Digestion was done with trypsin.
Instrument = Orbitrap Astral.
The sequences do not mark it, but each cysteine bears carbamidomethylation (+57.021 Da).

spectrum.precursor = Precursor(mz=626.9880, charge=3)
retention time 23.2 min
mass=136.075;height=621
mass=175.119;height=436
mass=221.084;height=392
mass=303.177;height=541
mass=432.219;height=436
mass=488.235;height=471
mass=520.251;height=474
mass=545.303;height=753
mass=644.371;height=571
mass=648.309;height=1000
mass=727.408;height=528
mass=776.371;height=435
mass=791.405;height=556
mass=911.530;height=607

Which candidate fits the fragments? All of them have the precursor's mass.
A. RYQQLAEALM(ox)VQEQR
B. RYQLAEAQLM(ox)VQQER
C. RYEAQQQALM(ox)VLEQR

Candidate C. Matches (b and y ions) = 3 for A, 2 for B and 10 for C.

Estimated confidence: 99%
Peak annotations: {"immonium Y": 136.075, "y1+": 175.119, "y2+": 303.177, "y3+": 432.219, "b8++": 488.235, "b4+": 520.251, "y4+": 545.303, "y5+": 644.371, "b5+": 648.309, "y6-CH4SO+": 727.408, "b6+": 776.371, "y6+": 791.405, "y8-CH4SO+": 911.530}